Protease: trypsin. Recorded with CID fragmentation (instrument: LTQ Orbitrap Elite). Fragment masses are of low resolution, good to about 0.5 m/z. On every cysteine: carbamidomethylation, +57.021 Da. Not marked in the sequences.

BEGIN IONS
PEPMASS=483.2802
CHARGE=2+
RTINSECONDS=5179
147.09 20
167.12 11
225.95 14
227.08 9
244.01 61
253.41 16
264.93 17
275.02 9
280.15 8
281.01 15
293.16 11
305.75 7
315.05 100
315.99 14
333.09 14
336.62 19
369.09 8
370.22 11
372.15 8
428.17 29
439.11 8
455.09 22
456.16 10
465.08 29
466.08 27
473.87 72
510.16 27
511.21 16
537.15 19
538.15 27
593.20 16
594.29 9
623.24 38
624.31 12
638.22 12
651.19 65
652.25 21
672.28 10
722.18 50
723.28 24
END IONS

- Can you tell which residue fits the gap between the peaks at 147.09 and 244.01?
  The spacing of 96.92 matches proline (P), whose residue mass is 97.05.

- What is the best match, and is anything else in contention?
    QAKEHKPK (85%)

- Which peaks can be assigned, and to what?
  147.09 (y1), 225.95 (y2-H2O), 244.01 (y2), 372.15 (y3), 439.11 (b4-H2O), 473.87 (p-H2O^2), 638.22 (y5), 722.18 (b6), 723.28 (b6 13C)

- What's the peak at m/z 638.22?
  The identity of the m/z 638.22 peak is y5: the last 5 residues (EHKPK), charge 1+.

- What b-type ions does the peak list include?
  b6.

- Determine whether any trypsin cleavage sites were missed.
  1 missed: after K3.